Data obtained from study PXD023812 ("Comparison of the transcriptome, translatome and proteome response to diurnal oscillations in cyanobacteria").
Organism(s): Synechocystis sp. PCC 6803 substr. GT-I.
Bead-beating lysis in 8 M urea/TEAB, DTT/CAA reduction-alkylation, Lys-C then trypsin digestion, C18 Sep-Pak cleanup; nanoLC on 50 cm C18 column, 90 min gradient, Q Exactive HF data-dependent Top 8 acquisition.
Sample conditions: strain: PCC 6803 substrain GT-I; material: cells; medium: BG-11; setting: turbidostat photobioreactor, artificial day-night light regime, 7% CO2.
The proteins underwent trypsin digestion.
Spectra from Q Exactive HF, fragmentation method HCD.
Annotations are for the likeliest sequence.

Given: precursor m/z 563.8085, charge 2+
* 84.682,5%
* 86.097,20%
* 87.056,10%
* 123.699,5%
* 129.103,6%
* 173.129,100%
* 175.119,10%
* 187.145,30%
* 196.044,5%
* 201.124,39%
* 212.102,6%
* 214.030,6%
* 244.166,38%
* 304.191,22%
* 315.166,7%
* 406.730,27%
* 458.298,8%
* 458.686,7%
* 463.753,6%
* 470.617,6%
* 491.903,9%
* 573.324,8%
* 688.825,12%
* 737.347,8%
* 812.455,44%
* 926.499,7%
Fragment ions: 86.097 is imm L/I | 87.056 is imm N | 129.103 is y1-H2O+ | 173.129 is a2+ | 201.124 is b2+ | 212.102 is internal NP | 244.166 is y2+ | 315.166 is b3+ | 406.730 is y8++ | 458.298 is y4+ | 463.753 is y9++ | 573.324 is y5+ | 812.455 is y8+ | 926.499 is y9+
ID: SINPAAN(deam)TIPK
Confidence: firm
Other candidates: none
Formula: C49H83N13O17 | Error: -0.5 ppm | Explained intensity: 72% | Bonds covered: 5 of 10 | Protein match: Phycobilisome rod-core linker polypeptide CpcG (cpcG, P73093) | Location: 224-234 | Protein's organism: Synechocystis sp.